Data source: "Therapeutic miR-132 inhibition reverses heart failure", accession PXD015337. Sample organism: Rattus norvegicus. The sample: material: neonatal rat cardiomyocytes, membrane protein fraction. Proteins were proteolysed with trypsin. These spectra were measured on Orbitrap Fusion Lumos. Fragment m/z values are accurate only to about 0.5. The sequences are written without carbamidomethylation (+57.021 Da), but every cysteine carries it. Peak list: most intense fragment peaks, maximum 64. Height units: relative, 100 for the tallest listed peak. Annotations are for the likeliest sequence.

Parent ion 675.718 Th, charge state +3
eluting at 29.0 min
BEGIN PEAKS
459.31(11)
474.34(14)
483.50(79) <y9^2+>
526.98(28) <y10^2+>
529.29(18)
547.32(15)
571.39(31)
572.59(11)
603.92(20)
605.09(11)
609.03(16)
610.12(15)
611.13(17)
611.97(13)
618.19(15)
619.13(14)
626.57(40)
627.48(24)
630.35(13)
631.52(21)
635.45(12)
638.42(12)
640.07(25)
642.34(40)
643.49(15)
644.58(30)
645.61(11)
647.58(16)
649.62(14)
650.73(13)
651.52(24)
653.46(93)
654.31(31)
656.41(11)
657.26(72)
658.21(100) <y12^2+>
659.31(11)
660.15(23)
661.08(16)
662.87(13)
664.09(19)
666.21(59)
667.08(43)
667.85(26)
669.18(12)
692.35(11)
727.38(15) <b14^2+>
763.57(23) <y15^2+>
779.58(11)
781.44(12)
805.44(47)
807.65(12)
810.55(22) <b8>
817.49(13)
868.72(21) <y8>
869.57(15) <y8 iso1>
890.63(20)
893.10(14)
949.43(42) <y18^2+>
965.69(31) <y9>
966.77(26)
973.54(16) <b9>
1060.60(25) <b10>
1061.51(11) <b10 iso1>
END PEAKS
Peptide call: KLEEGGPVYSPPAQVVVKK - 99%
Modified residues: none
Chemical formula: C93H153N23O27
Calculated monoisotopic mass: 2024.1306 Da
Backbone bonds with an ion: 8 of 18
Source protein: Mitochondrial proton/calcium exchanger protein (Letm1, Q5XIN6)
Position in protein: 132-150
Protein's organism: Rattus norvegicus
Observed mass: 2024.132 Da
Order taken from the database: L2-E4, G5-P7, P12-Q14, V15-K19